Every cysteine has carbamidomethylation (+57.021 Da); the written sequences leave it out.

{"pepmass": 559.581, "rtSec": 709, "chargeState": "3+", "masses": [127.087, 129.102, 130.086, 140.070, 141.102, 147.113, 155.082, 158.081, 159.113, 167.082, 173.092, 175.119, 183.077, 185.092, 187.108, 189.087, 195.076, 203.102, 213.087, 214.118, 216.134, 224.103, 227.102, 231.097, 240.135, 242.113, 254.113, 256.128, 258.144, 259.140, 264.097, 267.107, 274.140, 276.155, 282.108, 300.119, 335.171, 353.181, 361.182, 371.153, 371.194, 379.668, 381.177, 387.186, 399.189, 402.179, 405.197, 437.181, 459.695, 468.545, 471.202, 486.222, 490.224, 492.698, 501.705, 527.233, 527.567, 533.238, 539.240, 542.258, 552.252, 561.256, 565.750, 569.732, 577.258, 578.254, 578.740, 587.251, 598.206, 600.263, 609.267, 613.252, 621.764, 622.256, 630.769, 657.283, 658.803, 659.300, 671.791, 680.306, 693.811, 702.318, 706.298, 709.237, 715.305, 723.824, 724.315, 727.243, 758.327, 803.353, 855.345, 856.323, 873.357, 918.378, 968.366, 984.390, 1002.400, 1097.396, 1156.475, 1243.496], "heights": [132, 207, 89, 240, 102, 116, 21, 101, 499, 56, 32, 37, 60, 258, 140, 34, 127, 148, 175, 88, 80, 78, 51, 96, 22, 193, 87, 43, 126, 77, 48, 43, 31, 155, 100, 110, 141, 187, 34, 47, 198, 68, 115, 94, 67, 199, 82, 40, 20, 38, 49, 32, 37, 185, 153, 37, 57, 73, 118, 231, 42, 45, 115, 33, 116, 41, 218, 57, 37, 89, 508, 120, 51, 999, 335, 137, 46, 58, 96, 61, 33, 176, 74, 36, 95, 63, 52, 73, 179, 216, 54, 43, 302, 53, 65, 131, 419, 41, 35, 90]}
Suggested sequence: ETSVSK[Carbamyl]EDTDHEEK
Reliability: high
Other possibilities: [Carbamyl]-ETSVSKEDTDHEEK - very low
These differ only in where the modification sits.
Mods: carbamylation on K6
Formula: C66H105N19O32
Theoretical neutral mass: 1675.7173 Da
Species: Homo sapiens
Order taken from the database: E1-T2
Matched peaks (top candidate): 622.256 [y10-NH3²⁺] | 159.113 [SV-CO internal] | 1002.400 [y8] | 630.769 [y10²⁺] | 873.357 [y7] | 542.258 [y4] | 578.740 [y9-NH3²⁺] | 129.102 [y1-H2O] | 492.698 [y8-H2O²⁺] | 758.327 [y6] | 213.087 [b2-H2O] | 276.155 [y2] | 501.705 [y8²⁺] | 203.102 [y3²⁺] | 187.108 [SV internal] | 657.283 [y5] | 984.390 [y8-H2O] | 258.144 [y2-H2O] | 147.113 [y1] | 300.119 [b3-H2O] | 231.097 [b2] | 671.791 [y11-NH3²⁺] | 715.305 [y12-NH3²⁺] | 387.186 [y3-H2O] | 1243.496 [y10-NH3] | 130.086 [y1-NH3] | 405.197 [y3] | 259.140 [SK[Carbamyl] internal] | 379.668 [y6²⁺] | 399.189 [b4-H2O] | 723.824 [y12²⁺] | 680.306 [y11²⁺] | 587.251 [y9²⁺] | 855.345 [y7-H2O] | 621.764 [y10-H2O²⁺] | 371.153 [y6-NH3²⁺] | 856.323 [y7-NH3] | 267.107 [HE internal] | 256.128 [SVS-H2O internal] | 578.254 [y9-H2O²⁺] | 437.181 [y7²⁺] | 1156.475 [y9-NH3] | 189.087 [TS internal] | 486.222 [b5-H2O] | 274.140 [SVS internal]

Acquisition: Sample species: Homo sapiens. Conditions of this sample: strain: LoVo. Digested with trypsin. Which fragmentation method? HCD.